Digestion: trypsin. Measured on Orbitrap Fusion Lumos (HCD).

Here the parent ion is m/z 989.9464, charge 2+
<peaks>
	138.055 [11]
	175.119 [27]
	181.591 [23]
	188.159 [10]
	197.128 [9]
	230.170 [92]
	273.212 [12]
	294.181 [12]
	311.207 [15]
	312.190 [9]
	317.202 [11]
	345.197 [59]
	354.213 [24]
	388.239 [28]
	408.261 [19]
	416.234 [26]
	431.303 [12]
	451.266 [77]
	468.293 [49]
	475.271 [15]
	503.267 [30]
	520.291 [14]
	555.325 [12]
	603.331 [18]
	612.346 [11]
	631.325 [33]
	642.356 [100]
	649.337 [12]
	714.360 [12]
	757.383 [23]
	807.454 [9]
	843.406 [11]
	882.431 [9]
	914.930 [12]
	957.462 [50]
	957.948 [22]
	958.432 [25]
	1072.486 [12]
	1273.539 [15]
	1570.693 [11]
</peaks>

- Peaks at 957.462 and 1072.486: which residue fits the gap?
  Observed difference: 115.024. Matching residue: aspartate (D). Residue mass: 115.027.

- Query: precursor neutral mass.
  Using (m/z − 1.00728) × 2, the mass is 1977.878 Da.

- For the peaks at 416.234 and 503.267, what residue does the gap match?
  Gap: 87.033 | Match: serine (S) | Residue mass: 87.032

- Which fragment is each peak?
  y1 at 175.119 | y4 at 468.293 | y5 at 555.325 | y6 at 642.356 | y7 at 757.383 | y9 at 957.462 | y10 at 1072.486 | b1 at 345.197 | b2 at 416.234 | b3 at 503.267 | b4 at 631.325 | y3-NH3 at 354.213 | y4-NH3 at 451.266 | y15-CH4SO at 1570.693 | b5-CH4SO at 714.360 | b6-CH4SO at 843.406 | b7-CH4SO at 958.432 | b10-CH4SO at 1273.539 | a1 at 317.202 | a2 at 388.239 | a3 at 475.271 | a4 at 603.331 | precursor-CH4SO++ at 957.948 | internal-PV at 197.128 | internal-PPV at 294.181 | tag ion at 230.170

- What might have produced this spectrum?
  (tmt)-DASQM(ox)EDAEDSSPPVR
Certainty: secure, 99%

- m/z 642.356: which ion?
  Peak at m/z 642.356, assigned y6: the last 6 residues (SSPPVR), charge 1+.

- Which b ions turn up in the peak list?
  b1, b2, b3 and b4.

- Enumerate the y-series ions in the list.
  y1, y4, y5, y6, y7, y9 and y10.

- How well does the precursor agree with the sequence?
  The m/z should be 989.9467 in theory, so the error is -0.3 ppm.